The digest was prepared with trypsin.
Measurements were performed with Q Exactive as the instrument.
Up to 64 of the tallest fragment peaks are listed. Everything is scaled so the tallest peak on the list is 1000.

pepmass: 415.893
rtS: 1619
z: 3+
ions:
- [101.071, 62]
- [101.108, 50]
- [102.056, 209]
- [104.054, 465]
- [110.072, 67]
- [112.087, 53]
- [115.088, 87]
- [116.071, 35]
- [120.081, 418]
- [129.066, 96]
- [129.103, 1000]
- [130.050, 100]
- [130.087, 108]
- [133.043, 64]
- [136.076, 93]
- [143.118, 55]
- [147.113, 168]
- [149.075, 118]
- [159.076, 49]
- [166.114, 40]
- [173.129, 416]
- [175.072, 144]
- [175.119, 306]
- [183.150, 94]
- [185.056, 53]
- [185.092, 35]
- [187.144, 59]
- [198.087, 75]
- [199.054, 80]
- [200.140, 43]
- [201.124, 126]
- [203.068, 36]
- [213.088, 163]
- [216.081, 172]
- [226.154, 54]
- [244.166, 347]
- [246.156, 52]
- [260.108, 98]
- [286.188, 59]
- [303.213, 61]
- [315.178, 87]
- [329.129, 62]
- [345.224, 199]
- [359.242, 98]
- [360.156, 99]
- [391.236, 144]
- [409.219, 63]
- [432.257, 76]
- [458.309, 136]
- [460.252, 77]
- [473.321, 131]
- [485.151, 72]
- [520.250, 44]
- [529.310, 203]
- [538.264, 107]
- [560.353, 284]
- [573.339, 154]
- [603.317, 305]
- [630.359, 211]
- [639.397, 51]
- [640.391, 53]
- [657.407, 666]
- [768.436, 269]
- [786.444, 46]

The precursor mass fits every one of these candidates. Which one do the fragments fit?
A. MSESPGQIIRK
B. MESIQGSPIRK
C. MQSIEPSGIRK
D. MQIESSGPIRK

Answer C: MQSIEPSGIRK. b and y ions matched in the spectrum: 2 for A, 3 for B, 7 for C and 4 for D.

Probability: 99%
Matched peaks: y1 (147.113); y2 (303.213); y4 (473.321); y5 (560.353); y6 (657.407); y7 (786.444); b2 (260.108); y1-18 (129.103); y1-17 (130.087); y2-17 (286.188); y3-17^2+ (200.140); y6-18 (639.397); y7-18 (768.436); b3-18 (329.129); imm. Q (101.071); imm. K (101.108); imm. E (102.056); imm. M (104.054); imm. R-17 (112.087)